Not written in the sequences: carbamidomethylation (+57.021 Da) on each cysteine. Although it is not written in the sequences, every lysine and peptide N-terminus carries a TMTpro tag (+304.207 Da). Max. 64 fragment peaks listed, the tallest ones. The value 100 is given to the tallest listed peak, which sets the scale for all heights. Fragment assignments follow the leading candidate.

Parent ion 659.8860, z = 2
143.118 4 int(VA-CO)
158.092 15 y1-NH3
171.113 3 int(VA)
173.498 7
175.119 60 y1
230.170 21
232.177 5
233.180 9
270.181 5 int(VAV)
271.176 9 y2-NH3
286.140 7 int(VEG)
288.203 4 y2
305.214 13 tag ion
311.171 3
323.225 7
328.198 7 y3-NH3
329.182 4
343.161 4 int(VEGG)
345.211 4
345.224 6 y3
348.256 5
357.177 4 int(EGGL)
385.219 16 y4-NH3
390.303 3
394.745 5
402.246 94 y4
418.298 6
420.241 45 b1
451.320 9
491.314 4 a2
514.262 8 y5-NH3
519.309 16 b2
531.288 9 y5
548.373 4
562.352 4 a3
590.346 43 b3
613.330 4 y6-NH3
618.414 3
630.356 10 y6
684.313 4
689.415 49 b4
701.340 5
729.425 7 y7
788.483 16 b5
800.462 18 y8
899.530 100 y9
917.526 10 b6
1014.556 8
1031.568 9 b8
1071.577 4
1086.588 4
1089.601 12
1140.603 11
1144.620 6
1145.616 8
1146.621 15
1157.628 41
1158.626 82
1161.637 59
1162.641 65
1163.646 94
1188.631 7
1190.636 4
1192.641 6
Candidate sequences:
1. DVAVVEGGLR | near certain, 99%
Elemental formula: C51[13C]7H100N14[15N]2O18
Intensity explained: 53%
Cleavages seen: 9 of 9
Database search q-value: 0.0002
Order not shown by the fragments: none

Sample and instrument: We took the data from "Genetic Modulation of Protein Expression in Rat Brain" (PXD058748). Species: Rattus norvegicus. Conditions of this sample: material: whole brain. The peptides result from digestion with trypsin. Fragmentation by HCD; spectra measured on Orbitrap Fusion.